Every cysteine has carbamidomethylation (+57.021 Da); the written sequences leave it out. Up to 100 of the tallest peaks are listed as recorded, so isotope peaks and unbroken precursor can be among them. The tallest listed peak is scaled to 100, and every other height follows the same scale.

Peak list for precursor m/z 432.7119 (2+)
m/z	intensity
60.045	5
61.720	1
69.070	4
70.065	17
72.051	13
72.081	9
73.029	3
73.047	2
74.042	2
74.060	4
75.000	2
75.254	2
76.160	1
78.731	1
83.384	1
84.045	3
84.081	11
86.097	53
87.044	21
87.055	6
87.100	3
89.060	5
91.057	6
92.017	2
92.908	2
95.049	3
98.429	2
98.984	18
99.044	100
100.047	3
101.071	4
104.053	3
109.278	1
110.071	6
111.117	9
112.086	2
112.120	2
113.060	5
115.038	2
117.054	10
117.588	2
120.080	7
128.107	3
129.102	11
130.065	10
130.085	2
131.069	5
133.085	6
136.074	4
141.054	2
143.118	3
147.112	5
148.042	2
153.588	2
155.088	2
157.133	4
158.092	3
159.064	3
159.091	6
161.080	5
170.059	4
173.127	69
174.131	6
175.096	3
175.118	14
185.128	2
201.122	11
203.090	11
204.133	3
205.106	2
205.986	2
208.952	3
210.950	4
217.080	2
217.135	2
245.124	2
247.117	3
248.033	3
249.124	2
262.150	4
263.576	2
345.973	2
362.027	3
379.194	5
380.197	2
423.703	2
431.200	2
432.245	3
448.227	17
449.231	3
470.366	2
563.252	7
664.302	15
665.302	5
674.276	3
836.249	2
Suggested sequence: SLTDWSR
Estimated confidence: confident
Mods: none | Chemical formula: C37H57N11O13 | Calculated monoisotopic mass: 863.4137 Da | Precursor mass error: -5.2 ppm | Backbone bonds with an ion: 5 of 6 | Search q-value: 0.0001 | Species: Nitrospira moscoviensis | Stretches of unproven order: S1-L2
Fragment annotation:
| m/z | ion |
|---|---|
| 173.127 | a2 |
| 86.097 | imm. L/I |
| 448.227 | y3 |
| 664.302 | y5 |
| 175.118 | y1 |
| 201.122 | b2 |
| 563.252 | y4 |
| 159.091 | imm. W |
| 174.131 | a2+i |
| 60.045 | a1 |
| 665.302 | y5+i |
| 74.060 | imm. T |
| 262.150 | y2 |
| 449.231 | y3+i |
| 158.092 | y1-NH3 |
| 87.100 | imm. L/I+i |
| 245.124 | y2-NH3 |
| 423.703 | precursor-H2O²⁺ |
| 112.086 | imm. R-NH3 |

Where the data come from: The origin of the sample is Nitrospira moscoviensis. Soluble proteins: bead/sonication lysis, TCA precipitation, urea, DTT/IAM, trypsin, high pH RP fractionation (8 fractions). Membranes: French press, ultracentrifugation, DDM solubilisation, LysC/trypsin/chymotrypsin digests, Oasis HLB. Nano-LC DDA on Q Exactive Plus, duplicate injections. Sample details: run type: fraction series; strain: M-1; genome: NZ_CP011801.1; material: cells; medium: NOB mineral salts medium with nitrite; setting: membrane bioreactor, steady state; extract: soluble protein fraction, high pH reversed-phase fractionated; fraction: high pH fraction 4. Protein cleavage by trypsin.